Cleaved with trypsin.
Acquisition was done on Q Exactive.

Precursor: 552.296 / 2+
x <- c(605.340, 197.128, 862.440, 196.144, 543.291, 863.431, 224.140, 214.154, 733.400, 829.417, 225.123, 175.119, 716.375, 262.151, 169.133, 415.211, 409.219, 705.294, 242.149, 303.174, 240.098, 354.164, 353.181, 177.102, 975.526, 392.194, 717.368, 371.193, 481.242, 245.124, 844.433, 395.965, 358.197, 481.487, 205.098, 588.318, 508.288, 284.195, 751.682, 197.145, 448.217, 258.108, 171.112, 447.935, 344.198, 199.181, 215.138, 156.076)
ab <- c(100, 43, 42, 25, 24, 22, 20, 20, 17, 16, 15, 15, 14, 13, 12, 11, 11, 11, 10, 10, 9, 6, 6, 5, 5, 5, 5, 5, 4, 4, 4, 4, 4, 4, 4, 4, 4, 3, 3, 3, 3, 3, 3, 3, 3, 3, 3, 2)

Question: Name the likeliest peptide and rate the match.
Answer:
1. QLEQPVFSR (99%)

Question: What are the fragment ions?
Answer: y5 = 605.340 | internal-PV = 197.128 | y7 = 862.440 | prec-H2O^2 = 543.291 | b2-H2O = 224.140 | a2 = 214.154 | y6 = 733.400 | b2-NH3 = 225.123 | y1 = 175.119 | y6-NH3 = 716.375 | y2 = 262.151 | internal-PV-CO = 169.133 | y3 = 409.219 | b2 = 242.149 | y5^2 = 303.174 | internal-EQ-H2O = 240.098 | b3-NH3 = 354.164 | b3-H2O = 353.181 | y8 = 975.526 | y3-NH3 = 392.194 | b3 = 371.193 | b4-H2O = 481.242 | y2-NH3 = 245.124 | y7-H2O = 844.433 | y6-H2O^2 = 358.197 | y5-NH3 = 588.318 | y4 = 508.288 | internal-EQ = 258.108 | internal-PVF = 344.198

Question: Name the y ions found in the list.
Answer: y1, y2, y3, y4, y5, y6, y7 and y8.

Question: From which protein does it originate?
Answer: Methyl-accepting chemotaxis protein PctC (pctC, Q9HW93), residues 89 to 97.

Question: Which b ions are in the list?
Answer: b2 and b3.

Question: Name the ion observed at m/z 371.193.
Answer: The peak at m/z 371.193 comes from b3, that is, the first 3 residues (QLE), charge 1+.